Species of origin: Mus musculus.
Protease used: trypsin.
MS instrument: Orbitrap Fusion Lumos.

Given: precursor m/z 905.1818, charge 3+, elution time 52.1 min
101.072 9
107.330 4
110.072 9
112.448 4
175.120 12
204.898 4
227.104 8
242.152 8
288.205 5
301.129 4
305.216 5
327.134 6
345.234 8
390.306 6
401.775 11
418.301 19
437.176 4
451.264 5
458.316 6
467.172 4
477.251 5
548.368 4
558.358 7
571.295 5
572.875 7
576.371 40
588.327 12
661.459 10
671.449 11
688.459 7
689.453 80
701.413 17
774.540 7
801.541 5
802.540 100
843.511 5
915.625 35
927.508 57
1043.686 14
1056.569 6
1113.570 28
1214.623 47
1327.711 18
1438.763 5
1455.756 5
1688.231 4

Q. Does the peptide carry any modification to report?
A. Yes, a TMTpro tag on the N-terminus.

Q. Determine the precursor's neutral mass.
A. (m/z − 1.00728) × 3 = 2712.524 Da.

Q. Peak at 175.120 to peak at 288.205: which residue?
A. Peak-to-peak difference 113.085; matches leucine or isoleucine (L/I), residue mass 113.084.

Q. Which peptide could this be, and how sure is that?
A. (tmtpro)-IGTILIQTNQLTGEPELHYLR
Confidence: confident, 99%

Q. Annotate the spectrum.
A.
* 175.120 = y1
* 288.205 = y2
* 451.264 = y3
* 588.327 = y4
* 701.413 = y5
* 927.508 = y7
* 1113.570 = y9
* 1214.623 = y10
* 1327.711 = y11
* 1455.756 = y12
* 418.301 = b1
* 576.371 = b3
* 689.453 = b4
* 802.540 = b5
* 915.625 = b6
* 1043.686 = b7
* 558.358 = b3-H2O
* 671.449 = b4-H2O
* 390.306 = a1
* 661.459 = a4
* 774.540 = a5
* 227.104 = int(EP)
* 242.152 = int(IQ)
* 301.129 = int(HY)
* 477.251 = int(PELH)
* 101.072 = Imm-Q
* 110.072 = Imm-H
* 305.216 = cleaved tag

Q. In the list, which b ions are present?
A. b1, b3, b4, b5, b6 and b7.

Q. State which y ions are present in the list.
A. y1, y2, y3, y4, y5, y7, y9, y10, y11 and y12.

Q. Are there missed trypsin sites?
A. Count: 0.